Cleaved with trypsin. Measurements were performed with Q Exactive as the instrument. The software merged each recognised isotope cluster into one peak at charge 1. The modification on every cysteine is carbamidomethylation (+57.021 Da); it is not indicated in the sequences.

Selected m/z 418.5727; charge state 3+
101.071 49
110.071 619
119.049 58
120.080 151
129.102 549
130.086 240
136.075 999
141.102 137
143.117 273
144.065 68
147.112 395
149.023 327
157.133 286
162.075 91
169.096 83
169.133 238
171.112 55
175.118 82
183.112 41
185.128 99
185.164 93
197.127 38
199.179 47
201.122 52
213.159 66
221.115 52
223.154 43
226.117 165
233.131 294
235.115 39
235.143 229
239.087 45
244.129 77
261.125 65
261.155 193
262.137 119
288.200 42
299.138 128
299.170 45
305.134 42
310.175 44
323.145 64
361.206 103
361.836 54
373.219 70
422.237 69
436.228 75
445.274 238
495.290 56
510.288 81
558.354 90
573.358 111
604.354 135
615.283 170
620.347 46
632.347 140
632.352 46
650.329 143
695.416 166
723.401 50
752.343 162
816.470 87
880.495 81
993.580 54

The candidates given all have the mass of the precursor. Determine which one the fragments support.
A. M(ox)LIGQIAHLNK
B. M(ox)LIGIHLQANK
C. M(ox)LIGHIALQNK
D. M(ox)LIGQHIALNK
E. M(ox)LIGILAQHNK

Choice D, M(ox)LIGQHIALNK. Matched b and y ions by option: 6 for A, 5 for B, 5 for C, 8 for D and 5 for E.

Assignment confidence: 99%
Fragment annotation: {"110.071": "imm. H", "129.102": "y1-H2O", "147.112": "y1", "233.131": "a2", "130.086": "y1-NH3", "445.274": "y4", "261.155": "y2", "695.416": "y6", "632.347": "b6-CH4SO", "558.354": "y5", "816.470": "b8-CH4SO", "880.495": "y8", "244.129": "y2-NH3", "436.228": "IGQH internal", "261.125": "b2", "323.145": "GQH internal", "495.290": "b5-CH4SO", "993.580": "y9", "101.071": "imm. Q", "299.170": "IGQ internal", "197.127": "b2-CH4SO"}